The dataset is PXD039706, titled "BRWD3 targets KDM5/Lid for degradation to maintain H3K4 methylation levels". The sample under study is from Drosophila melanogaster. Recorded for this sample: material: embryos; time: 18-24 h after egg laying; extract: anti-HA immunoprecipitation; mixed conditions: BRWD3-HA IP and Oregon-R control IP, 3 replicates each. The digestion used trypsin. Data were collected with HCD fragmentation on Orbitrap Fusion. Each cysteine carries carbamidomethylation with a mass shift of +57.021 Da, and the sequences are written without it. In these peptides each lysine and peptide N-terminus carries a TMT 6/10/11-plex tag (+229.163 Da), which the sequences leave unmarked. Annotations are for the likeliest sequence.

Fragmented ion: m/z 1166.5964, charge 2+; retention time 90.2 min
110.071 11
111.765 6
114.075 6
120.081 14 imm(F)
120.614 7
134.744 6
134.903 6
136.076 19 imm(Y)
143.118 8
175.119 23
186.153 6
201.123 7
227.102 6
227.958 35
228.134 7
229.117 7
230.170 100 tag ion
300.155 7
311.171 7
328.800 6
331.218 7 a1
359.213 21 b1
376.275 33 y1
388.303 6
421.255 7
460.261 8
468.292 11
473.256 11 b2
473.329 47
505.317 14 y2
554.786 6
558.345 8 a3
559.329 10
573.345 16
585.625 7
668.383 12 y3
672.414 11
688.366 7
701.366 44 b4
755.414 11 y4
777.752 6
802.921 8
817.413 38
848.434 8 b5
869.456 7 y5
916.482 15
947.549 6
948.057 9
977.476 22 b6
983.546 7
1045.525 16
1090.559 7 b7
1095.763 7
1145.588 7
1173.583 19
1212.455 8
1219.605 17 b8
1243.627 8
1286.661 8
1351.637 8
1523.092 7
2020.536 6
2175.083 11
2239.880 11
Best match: ENLDFELEMLNSYEK
Posterior probability: 0.99
Formula: C98[13C]8H164N20[15N]2O34S
Backbone bonds with an ion: 12 of 14
Protein: Tripeptidyl-peptidase 2 (TppII, Q9V6K1)
Residues: 269-283
Organism: Drosophila melanogaster
Observed mass: 2331.178 Da